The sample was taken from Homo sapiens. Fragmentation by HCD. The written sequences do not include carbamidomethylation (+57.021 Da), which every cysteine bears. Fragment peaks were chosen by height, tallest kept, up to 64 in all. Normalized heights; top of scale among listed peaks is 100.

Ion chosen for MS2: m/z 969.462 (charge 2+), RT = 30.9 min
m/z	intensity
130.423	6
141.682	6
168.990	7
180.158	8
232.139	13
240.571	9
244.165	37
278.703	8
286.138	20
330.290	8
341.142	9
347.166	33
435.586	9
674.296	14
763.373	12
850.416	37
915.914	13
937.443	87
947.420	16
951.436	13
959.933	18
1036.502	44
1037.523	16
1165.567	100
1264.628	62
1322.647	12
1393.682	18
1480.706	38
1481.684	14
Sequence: VADATSEVEVSSTSETTPK
Confidence in the match: confident
Modifications: none
Formula: C79H132N20O36
Share of listed intensity explained: 68%
Bond coverage: 10 of 18
Taxon: Homo sapiens
Precursor neutral mass: 1936.909 Da
Order taken from the database: V1-D3, A4-T5, T13-T17, P18-K19
Assignments:
130.423	6	?
141.682	6	?
168.990	7	?
180.158	8	?
232.139	13	?
240.571	9	?
244.165	37	y2
278.703	8	?
286.138	20	b3
330.290	8	?
341.142	9	?
347.166	33	?
435.586	9	?
674.296	14	b7
763.373	12	y7
850.416	37	y8
915.914	13	?
937.443	87	y9
947.420	16	?
951.436	13	?
959.933	18	?
1036.502	44	y10
1037.523	16	?
1165.567	100	y11
1264.628	62	y12
1322.647	12	?
1393.682	18	y13
1480.706	38	y14
1481.684	14	?